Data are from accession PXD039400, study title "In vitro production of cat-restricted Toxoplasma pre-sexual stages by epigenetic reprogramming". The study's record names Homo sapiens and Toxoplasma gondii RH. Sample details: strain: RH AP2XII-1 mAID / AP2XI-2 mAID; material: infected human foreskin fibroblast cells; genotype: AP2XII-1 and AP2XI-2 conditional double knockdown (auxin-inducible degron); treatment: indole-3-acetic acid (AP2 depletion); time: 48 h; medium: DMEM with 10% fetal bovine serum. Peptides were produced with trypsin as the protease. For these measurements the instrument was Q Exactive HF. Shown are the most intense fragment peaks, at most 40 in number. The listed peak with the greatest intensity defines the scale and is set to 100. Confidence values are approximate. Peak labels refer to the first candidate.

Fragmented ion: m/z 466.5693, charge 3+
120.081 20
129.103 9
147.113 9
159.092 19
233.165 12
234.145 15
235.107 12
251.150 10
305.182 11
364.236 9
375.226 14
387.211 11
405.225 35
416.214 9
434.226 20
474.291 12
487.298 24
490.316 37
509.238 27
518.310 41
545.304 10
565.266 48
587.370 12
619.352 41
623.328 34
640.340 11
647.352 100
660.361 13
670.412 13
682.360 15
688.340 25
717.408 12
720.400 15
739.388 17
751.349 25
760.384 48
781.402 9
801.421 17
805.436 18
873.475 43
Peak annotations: 120.08 -> imm F, 129.10 -> y1-H2O, 147.11 -> y1, 159.09 -> imm W, 234.15 -> y2, 305.18 -> y3, 387.21 -> b3-H2O, 405.23 -> b3, 416.21 -> y4-H2O, 434.23 -> y4, 490.32 -> a4, 518.31 -> b4, 565.27 -> y5, 647.35 -> b5, 751.35 -> y6
Call: RFTIEWMEASK (prob. 99%)
Theoretical neutral mass: 1396.6809 Da; Precursor error: +3.7 ppm; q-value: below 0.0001; Protein match: Cg8 family protein (BN1205_072080, B9PLQ5); Residues: 133-143; Measured neutral mass: 1396.686 Da; Residues whose order the peaks leave open: R1-T3